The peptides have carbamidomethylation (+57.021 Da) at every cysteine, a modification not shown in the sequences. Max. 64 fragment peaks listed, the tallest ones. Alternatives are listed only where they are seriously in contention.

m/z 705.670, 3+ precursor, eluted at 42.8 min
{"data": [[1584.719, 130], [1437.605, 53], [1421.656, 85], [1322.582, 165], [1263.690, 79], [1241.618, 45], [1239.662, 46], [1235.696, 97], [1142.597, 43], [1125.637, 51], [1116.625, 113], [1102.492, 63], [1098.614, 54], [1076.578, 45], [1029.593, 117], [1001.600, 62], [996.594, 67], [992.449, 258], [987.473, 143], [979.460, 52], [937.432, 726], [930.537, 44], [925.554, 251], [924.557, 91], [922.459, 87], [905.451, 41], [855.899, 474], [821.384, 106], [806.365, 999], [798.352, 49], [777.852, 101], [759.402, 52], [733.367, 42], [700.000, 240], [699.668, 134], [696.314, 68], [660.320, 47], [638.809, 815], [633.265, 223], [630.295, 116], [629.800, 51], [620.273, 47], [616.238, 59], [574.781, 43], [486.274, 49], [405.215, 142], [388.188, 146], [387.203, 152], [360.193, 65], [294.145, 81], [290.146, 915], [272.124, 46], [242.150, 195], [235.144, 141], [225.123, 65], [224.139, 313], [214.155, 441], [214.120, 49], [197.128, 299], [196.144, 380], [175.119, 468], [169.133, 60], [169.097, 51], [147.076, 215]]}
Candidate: QLYVGYDQRPYVPMDDR
Estimated probability: 99%
Mods: none | Intensity explained: 70% | Bonds covered: 10 of 16 | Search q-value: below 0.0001 | From protein: Citrate synthase (gltA, Q0RUE9) | Protein positions: 414-430 | Residues the ladder does not order: Q1-L2, Y6-D7, P10-V12, P13-D15
Explained peaks: 169.133 is int. VP-CO; 175.119 is y_1; 197.128 is int. VP; 214.155 is a_2; 224.139 is b_2-H2O; 225.123 is b_2-NH3; 242.150 is b_2; 290.146 is y_2; 360.193 is int. PYV; 387.203 is b_3-H2O; 388.188 is b_3-NH3; 405.215 is b_3; 486.274 is b_4-H2O; 574.781 is y_9(2+); 616.238 is y_5-NH3; 629.800 is y_10-H2O(2+); 630.295 is y_10-NH3(2+); 633.265 is y_5; 638.809 is y_10(2+); 699.668 is precursor-H2O(3+); 700.000 is precursor-NH3(3+); 777.852 is y_12(2+); 806.365 is y_13(2+); 821.384 is b_7-H2O; 855.899 is y_14(2+); 937.432 is y_15(2+); 992.449 is y_8

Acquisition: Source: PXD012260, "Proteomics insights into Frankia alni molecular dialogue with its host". This sample is of Frankia alni ACN14a origin. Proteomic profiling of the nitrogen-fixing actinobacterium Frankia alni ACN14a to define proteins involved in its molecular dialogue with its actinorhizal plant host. Proteolysis was carried out with trypsin. Instrument of acquisition: Q Exactive.